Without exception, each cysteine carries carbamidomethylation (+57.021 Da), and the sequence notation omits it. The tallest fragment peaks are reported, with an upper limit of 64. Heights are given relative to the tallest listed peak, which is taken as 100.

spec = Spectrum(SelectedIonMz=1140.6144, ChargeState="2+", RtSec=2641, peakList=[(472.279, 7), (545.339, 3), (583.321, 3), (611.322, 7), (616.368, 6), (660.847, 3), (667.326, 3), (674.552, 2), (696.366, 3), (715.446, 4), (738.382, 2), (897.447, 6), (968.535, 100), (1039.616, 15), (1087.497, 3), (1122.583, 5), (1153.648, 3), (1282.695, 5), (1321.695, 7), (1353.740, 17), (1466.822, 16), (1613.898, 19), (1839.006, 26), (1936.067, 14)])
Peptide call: VNMPPGAFIAENPQVVALLDGK
ID confidence: high
Molecular formula: C103H166N26O30S | Calculated mass: 2279.1984 Da | Precursor error: +7.0 ppm | Explained intensity: 83% | Cleavages seen: 11 of 21 | Neutral mass: 2279.214 Da
Fragment annotation:
- 545.339: y5
- 616.368: y6
- 667.326: b7
- 715.446: y7
- 968.535: y19 2+
- 1039.616: y10
- 1153.648: y11
- 1282.695: y12
- 1353.740: y13
- 1466.822: y14
- 1613.898: y15
- 1839.006: y18
- 1936.067: y19

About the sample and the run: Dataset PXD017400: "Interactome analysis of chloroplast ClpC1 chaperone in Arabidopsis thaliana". The sample was sourced from Arabidopsis thaliana. Recorded for this sample: material: rosette leaf, StrepTactin affinity eluate. Protein digestion was performed with trypsin. Spectra were acquired on Q Exactive.